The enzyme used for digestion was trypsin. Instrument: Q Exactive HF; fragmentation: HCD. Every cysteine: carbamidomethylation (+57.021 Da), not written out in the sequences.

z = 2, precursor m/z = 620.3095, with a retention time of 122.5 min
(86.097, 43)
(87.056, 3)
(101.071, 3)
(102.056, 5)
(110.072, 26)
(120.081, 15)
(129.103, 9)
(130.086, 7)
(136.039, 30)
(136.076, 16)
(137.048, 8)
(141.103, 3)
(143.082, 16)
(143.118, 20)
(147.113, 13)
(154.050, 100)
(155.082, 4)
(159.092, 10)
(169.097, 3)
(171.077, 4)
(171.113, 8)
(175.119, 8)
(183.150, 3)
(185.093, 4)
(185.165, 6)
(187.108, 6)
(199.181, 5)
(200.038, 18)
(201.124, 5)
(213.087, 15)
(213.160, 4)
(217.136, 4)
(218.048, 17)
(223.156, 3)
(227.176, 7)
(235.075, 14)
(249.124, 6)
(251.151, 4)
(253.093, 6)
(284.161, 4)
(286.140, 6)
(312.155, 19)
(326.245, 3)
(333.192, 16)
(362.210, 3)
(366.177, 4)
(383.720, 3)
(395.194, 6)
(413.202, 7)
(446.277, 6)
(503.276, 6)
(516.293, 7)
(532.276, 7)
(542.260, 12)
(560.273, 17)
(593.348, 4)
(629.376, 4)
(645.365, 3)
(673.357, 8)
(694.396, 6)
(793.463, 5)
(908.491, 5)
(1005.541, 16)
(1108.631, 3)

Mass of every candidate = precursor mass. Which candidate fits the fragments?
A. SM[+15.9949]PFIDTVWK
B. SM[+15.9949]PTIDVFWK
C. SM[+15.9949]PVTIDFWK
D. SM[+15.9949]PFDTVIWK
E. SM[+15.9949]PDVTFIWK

SM[+15.9949]PDVTFIWK, candidate E.

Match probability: 99%
What each peak is:
- 147.11: y1+
- 333.19: y2+
- 446.28: y3+
- 593.35: y4+
- 694.40: y5+
- 793.46: y6+
- 908.49: y7+
- 1005.54: y8+
- 503.28: y8++
- 235.08: b2+
- 129.10: y1-H2O+
- 130.09: y1-NH3+
- 171.08: b2-CH4SO+
- 312.16: internal PDV
- 362.21: internal TFI
- 413.20: internal PDVT
- 560.27: internal PDVTF
- 673.36: internal PDVTFI
- 86.10: imm(L/I)
- 120.08: imm(F)
- 159.09: imm(W)